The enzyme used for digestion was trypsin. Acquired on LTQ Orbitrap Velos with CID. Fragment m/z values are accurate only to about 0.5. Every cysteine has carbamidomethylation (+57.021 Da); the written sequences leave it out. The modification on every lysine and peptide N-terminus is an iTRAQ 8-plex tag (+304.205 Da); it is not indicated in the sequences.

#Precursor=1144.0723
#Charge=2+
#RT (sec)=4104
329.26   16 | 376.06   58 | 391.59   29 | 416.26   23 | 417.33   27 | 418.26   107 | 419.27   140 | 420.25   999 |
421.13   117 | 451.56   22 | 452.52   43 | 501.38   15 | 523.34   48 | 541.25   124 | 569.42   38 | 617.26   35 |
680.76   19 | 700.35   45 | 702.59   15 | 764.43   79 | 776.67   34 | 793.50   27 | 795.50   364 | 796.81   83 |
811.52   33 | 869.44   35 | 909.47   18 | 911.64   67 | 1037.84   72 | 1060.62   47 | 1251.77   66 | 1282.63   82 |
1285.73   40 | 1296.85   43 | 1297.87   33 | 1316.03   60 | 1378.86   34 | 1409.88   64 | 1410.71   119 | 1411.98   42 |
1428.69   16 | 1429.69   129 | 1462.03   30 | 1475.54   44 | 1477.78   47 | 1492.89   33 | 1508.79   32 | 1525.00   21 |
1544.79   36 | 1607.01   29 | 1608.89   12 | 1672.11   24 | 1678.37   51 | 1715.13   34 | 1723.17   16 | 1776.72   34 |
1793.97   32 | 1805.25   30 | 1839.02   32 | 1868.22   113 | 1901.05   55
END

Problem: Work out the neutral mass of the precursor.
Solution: 2286.130 Da, where the mass equals 2 times (m/z − 1.00728).

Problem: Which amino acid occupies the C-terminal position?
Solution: Arginine, symbol R.

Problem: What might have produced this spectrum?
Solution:
* DFIDNQM(ox)LLLM(ox)AQQDR (confident, 99%)

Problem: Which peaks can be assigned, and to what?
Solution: 418.26 (y3); 420.25 (b1); 421.13 (b1 isotope); 617.26 (y5); 764.43 (y6); 795.50 (b4); 909.47 (b5); 1037.84 (b6); 1378.86 (y11); 1410.71 (b9); 1492.89 (y12); 1868.22 (y15)

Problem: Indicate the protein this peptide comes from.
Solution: Protein phosphatase Slingshot homolog 3 (Ssh3, Q5XIS1, Rattus norvegicus), residues 310 to 325.

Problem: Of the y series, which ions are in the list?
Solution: y3, y5, y6, y11, y12 and y15.

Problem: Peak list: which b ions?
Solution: b1, b4, b5, b6 and b9.